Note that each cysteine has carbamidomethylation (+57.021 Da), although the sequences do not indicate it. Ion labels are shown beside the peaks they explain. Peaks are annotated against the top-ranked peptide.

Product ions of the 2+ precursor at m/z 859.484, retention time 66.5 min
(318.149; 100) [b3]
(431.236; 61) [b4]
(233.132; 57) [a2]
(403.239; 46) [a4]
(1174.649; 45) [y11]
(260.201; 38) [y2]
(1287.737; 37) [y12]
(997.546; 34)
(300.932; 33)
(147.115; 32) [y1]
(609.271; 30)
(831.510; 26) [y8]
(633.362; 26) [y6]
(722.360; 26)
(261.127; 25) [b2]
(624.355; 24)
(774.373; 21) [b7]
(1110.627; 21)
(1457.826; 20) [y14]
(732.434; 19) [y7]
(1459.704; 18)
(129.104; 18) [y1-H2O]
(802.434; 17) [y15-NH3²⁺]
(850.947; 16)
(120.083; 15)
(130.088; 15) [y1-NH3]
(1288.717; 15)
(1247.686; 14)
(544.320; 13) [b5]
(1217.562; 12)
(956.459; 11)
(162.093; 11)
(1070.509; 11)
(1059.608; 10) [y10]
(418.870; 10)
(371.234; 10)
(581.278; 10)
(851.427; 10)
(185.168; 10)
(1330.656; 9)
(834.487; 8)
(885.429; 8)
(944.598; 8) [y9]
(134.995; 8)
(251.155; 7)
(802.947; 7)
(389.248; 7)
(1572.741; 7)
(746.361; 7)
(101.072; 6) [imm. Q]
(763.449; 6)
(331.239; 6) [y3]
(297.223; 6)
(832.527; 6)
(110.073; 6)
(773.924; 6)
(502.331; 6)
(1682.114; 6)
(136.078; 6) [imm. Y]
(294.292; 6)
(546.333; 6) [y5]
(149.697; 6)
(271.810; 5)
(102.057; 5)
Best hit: (+26)-AYGLIDDIVVSSQALK (highly likely)
Modifications: an acetaldehyde adduct on the N-terminus; Cleavages seen: 13 of 15; Source protein: ATP-dependent Clp protease proteolytic subunit (clpP, A0A1D2LGV8); Protein positions: 182-197; Precursor neutral mass: 1716.953 Da

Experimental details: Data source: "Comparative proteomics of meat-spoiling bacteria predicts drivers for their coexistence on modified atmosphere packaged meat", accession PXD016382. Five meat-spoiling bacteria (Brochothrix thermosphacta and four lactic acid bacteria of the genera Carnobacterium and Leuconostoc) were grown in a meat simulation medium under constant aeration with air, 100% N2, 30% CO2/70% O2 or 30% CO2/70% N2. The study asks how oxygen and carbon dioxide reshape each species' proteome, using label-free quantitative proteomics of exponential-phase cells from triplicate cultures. The proteins underwent trypsin digestion. The mass spectrometer used was Q Exactive HF-X, with HCD as the fragmentation method.